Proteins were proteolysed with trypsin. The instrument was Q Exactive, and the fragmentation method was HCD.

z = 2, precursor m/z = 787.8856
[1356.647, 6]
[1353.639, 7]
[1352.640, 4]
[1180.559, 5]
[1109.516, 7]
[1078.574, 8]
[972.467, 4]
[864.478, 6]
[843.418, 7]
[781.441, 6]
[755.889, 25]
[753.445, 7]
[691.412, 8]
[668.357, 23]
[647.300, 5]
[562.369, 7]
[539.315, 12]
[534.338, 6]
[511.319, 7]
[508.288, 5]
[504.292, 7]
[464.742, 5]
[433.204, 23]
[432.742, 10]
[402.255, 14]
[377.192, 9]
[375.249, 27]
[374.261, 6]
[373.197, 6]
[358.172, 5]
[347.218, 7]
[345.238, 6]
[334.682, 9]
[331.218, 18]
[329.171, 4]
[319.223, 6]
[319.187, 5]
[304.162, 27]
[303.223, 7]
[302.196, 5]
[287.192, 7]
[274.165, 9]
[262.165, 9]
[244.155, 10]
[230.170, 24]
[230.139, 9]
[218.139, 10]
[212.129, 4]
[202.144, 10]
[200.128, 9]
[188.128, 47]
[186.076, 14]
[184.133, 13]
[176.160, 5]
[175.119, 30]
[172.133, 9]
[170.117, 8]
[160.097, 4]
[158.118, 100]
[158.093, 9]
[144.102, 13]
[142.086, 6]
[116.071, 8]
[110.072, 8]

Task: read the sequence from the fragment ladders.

Precursor record: m/z 787.8856 | charge 2+ | neutral mass 1573.757 Da.

In the y series, reading runs from the C-terminus and begins at water plus a proton (19.018):
y1 175.119: +156.101 = R
y2 304.162: +129.043 = E
y3 433.204: +129.042 = E
y5 647.300: +214.096 = maybe D + V; order not shown
Subtract the last y ion from the whole peptide (MH+): 927.46 = a gap, not read here

b series, read from the N-terminus, starting from a proton (1.007):
b1 331.218: +330.211 = T with the terminal +229.16
b2 402.255: +71.037 = A
b3 539.315: +137.060 = H
b4 668.357: +129.042 = E
b5 781.441: +113.084 = L/I

b 781.441 plus y 647.300 differs from the neutral mass plus two protons by 147.03 = M(+15.99)

Reading, N- to C-terminus: [TMT6plex]-TAHELM[Oxidation][214.096]EER (unresolved stretches are given as masses). Each L may be isoleucine.

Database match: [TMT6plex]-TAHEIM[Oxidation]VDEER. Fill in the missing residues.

214.096: VD, 214.095 by calculation
Whole peptide: calculated 1573.761 Da, measured 1573.757.

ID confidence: very high, 99%
Fragment matches:
* 175.119 = y1
* 304.162 = y2
* 433.204 = y3
* 647.300 = y5
* 331.218 = b1
* 402.255 = b2
* 539.315 = b3
* 668.357 = b4
* 781.441 = b5
* 464.742 = b6^2
* 158.093 = y1-17
* 843.418 = y7-64
* 972.467 = y8-64
* 1109.516 = y9-64
* 1180.559 = y10-64
* 864.478 = b6-64
* 1078.574 = b8-64
* 303.223 = a1
* 374.261 = a2
* 511.319 = a3
* 753.445 = a5
* 755.889 = prec-64^2
* 110.072 = imm H
* 230.170 = intact tag